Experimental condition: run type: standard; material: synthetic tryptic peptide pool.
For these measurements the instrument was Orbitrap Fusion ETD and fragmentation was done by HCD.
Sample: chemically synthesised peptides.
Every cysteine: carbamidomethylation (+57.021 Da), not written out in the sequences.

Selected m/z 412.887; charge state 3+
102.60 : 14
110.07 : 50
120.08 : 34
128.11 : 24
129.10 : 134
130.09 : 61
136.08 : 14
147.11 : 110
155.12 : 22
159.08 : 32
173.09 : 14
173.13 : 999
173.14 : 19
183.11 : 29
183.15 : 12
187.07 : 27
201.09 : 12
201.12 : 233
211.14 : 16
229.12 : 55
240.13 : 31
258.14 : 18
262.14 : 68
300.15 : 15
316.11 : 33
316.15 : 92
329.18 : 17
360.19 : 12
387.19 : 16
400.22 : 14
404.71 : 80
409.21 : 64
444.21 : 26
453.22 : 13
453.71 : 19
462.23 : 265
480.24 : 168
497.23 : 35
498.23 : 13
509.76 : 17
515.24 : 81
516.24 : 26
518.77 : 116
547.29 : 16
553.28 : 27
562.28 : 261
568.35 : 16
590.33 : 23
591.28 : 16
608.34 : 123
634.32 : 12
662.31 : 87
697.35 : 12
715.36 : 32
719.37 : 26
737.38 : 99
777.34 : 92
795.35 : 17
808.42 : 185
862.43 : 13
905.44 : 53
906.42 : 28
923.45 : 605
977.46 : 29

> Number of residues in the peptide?
Residue count: 11.

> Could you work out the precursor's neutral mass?
The expression (m/z − 1.00728) × 3 evaluates to 1235.639 Da.

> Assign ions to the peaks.
147.11 y1 +K, 262.14 y2 +D, 409.21 y3 +F, 480.24 y4 +A, 608.34 y5 +K, 737.38 y6 +E, 808.42 y7 +A, 404.71 y7++, 923.45 y8 +D, 462.23 y8++, 518.77 y9++ +I, 562.28 y10++ +S, 201.12 b2 +IS, 129.10 y1-H2O, 130.09 y1-NH3, 590.33 y5-H2O, 719.37 y6-H2O, 360.19 y6-H2O++, 905.44 y8-H2O, 906.42 y8-NH3, 453.22 y8-H2O++, 453.71 y8-NH3++, 509.76 y9-H2O++, 553.28 y10-H2O++, 183.11 b2-H2O, 173.13 a2, 159.08 internal DA-CO, 173.09 internal AE-CO, 187.07 internal DA, 201.09 internal AE, 229.12 internal ID, 240.13 internal EK-H2O, 258.14 internal EK, 300.15 internal IDA, 316.11 internal DAE, 316.15 internal SID, 329.18 internal AEK, 387.19 internal SIDA, 400.22 internal AEKA, 444.21 internal DAEK, 120.08 imm(F)

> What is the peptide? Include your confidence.
ISIDAEKAFDK (confident)

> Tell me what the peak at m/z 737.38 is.
The m/z 737.38 peak is y6, meaning the last 6 residues (EKAFDK), charge 1+.

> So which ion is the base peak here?
Ion: a2. m/z: 173.13. Corresponds to the first 2 residues (IS), charge 1+, minus CO.

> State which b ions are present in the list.
b2.